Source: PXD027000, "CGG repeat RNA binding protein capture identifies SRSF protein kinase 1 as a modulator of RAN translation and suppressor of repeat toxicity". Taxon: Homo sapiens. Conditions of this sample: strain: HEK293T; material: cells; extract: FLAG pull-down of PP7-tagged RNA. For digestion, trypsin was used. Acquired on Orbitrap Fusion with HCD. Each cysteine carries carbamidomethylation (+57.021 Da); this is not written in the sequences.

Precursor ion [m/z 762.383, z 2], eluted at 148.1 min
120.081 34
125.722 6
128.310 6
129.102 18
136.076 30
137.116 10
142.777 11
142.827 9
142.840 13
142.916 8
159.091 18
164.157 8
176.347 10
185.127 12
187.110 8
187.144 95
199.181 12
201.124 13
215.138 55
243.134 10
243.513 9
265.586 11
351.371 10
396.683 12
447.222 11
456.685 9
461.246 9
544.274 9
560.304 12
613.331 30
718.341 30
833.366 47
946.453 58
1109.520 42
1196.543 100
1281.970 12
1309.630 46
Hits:
1. TIISYIDEQFER[Label:13C(6)15N(4)] (confidence 99%)
Modifications: a heavy SILAC label on R12
Theoretical neutral mass: 1522.7543 Da
Explained intensity: 68%
Cleavages seen: 7 of 11
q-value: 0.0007
Source protein: Septin-2 (SEPTIN2, Q15019)
Organism: Homo sapiens
Measured neutral mass: 1522.751 Da
Order not shown by the fragments: T1-I2, E8-E11
Annotated peaks: 1196.54 y9, 187.14 a2, 946.45 y7, 215.14 b2, 833.37 y6, 1309.63 y10, 1109.52 y8, 120.08 F immonium, 136.08 Y immonium, 718.34 y5, 201.12 internal-IS, 560.30 b5-H2O, 185.13 y1